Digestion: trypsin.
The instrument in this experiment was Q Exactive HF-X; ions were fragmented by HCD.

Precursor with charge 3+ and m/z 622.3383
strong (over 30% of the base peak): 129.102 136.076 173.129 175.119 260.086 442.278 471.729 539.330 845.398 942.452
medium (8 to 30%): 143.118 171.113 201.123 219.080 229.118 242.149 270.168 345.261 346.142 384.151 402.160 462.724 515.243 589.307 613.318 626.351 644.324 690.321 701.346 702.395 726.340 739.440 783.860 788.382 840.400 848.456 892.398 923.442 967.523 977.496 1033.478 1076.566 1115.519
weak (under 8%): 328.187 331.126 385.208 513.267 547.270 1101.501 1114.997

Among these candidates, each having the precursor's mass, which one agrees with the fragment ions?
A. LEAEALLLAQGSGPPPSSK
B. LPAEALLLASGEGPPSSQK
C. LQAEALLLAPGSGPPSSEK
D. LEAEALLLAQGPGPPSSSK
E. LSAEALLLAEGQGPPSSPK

It is C, LQAEALLLAPGSGPPSSEK. b and y ions matched to peaks: 0 for A, 0 for B, 11 for C, 0 for D and 1 for E.

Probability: 99%
Peak identities:
- 129.10: y1-H2O
- 242.15: b2
- 385.21: internal-AEAL
- 462.72: y10-H2O 2+
- 471.73: y10 2+
- 513.27: b5
- 547.27: y5
- 626.35: b6
- 644.32: y6
- 701.35: y7
- 739.44: b7
- 788.38: y8
- 845.40: y9
- 942.45: y10